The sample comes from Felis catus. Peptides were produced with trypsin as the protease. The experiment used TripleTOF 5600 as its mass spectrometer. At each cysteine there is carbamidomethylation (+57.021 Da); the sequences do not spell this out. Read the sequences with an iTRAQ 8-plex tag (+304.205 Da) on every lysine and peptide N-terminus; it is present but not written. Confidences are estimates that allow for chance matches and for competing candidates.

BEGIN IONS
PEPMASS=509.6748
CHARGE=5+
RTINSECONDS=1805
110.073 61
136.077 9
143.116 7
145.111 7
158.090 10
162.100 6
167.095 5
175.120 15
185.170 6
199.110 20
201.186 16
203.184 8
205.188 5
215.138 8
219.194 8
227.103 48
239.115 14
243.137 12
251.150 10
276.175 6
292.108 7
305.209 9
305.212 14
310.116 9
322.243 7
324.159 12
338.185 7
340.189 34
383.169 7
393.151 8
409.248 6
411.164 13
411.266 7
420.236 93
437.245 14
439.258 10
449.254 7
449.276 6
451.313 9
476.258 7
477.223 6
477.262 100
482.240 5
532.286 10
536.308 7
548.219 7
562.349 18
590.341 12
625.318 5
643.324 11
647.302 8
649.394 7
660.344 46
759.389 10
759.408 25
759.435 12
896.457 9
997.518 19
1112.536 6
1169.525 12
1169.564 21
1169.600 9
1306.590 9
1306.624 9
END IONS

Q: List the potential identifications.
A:
1) DGIPPELVLHGDTHVQQQTR (very high, 99%)

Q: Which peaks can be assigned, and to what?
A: 110.07 is imm(H), 158.09 is y1-17, 175.12 is y1, 227.10 is internal-PE, 239.12 is internal-TH, 251.15 is internal-LH, 305.21 is cleaved tag, 310.12 is internal-HGD, 338.19 is internal-THV, 340.19 is internal-PEL, 411.16 is internal-HGDT, 420.24 is b1, 439.26 is internal-PELV, 477.26 is b2, 532.29 is y4, 536.31 is internal-PPELV, 562.35 is a3, 590.34 is b3, 643.32 is y5-17, 649.39 is internal-PPELVL, 660.34 is y5, 759.41 is y6, 896.46 is y7, 997.52 is y8, 1112.54 is y9, 1169.56 is y10, 1306.62 is y11

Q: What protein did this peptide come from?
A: Integrin subunit alpha 2b (ITGA2B, A0ABI7ZM89), residues 658 to 677.

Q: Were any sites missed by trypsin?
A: No.

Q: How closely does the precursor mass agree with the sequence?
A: We calculate m/z 509.6753, so the error is -0.9 ppm.